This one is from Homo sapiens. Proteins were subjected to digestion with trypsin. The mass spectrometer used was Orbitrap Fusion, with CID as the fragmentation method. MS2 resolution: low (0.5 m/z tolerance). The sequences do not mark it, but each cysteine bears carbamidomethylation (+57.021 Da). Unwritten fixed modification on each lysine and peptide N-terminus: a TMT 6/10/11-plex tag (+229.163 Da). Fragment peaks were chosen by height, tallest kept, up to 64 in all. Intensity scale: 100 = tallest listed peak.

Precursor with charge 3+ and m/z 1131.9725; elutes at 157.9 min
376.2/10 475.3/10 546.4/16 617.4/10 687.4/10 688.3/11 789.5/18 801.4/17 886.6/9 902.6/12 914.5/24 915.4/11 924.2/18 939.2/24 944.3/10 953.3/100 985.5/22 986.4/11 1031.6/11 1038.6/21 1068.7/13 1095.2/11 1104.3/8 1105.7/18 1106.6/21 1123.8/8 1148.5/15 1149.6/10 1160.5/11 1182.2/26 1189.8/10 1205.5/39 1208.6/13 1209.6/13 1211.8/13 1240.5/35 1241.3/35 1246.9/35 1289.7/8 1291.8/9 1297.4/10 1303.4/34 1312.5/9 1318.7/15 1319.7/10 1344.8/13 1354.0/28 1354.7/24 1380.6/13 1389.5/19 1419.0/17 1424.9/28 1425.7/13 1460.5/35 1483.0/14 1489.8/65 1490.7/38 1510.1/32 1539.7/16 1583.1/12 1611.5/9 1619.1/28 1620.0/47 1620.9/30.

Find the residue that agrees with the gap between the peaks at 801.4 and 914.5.
The peaks are 113.1 apart, matching leucine or isoleucine (L/I) with residue mass 113.1.

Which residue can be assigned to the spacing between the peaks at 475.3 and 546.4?
Observed 71.1, residue mass 71.0, matched to alanine (A).

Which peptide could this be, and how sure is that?
SLQENIAYGLTQKPTMEEITAAAVK - high, 99%

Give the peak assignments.
953.3	b13++
1489.8	y12
1205.5	b9 or y18++
1490.7	y12 isotope
1246.9	b18++
1240.5	y19++
1460.5	b23++
1303.4	b19++
1510.1	b24++
1424.9	b22++
1182.2	b17++
914.5	b6
1354.7	y21++
985.5	b7
1038.6	y15++
1389.5	b21++
924.2	y13++
789.5	y6
801.4	b5
1419.0	y22++
546.4	y3
1539.7	y24++
1148.5	b8
1318.7	b10
1483.0	y23++
1344.8	b20-H2O++
902.6	y7
915.4	b6 isotope
1095.2	y16++
1031.6	y8
688.3	y5
1160.5	y9
986.4	b7 isotope
376.2	y1
475.3	y2
687.4	b4
1319.7	b10 isotope
1297.4	y20++
1149.6	b8 isotope
617.4	y4
1291.8	y10
1123.8	y17++

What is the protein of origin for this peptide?
Antigen peptide transporter 1 (TAP1, Q03518), residues 594 to 618.

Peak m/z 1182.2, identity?
The m/z 1182.2 peak is b17++, meaning the first 17 residues (SLQENIAYGLTQKPTME), charge 2+.

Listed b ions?
b4, b5, b6, b7, b8, b10, b13, b17, b18, b19, b21, b22, b23 and b24.